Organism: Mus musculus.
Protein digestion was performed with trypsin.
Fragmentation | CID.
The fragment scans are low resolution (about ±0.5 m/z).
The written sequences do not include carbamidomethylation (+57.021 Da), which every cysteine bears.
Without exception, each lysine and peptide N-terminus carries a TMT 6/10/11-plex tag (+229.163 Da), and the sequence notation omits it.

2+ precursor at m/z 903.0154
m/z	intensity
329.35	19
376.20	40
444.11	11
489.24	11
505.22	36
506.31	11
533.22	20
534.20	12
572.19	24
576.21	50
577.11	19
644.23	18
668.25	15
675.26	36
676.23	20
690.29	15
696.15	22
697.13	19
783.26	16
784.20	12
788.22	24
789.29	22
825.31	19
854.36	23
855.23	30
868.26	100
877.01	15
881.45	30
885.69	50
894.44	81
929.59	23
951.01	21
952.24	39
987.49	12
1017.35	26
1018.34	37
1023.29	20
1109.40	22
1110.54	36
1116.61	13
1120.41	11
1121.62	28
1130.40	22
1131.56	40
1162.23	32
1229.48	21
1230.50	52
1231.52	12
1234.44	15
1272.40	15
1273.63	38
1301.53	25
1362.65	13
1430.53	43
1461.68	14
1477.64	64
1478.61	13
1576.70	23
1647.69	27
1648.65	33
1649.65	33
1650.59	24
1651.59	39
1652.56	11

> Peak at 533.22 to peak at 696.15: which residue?
The peaks are 162.93 apart, matching tyrosine (Y) with residue mass 163.06.

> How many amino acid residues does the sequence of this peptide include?
12 residues long.

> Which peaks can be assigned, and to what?
y1 +K 376.20, y3 +AE 576.21, y4 +V 675.26, y8 1109.40, b3 +VGF 533.22, b4 +Y 696.15, b5 +S 783.26, b6 +A 854.36, b7 +Y 1017.35, b8 +L 1130.40, b9 +V 1229.48, a4 668.25, y2 or a3 505.22, prec-H2O^2+ 894.44, y3 isotope 577.11, y4 isotope 676.23

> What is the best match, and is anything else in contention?
1) VGFYSAYLVAEK (confident, 99%)

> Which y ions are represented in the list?
y1, y3, y4 and y8.

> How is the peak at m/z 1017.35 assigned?
The ion at m/z 1017.35 is b7, corresponding to the first 7 residues (VGFYSAY), charge 1+.

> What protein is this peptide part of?
Heat shock protein HSP 90-alpha (Hsp90aa1, P07901), residues 136 to 147; it is shared, with other genes numbering 1.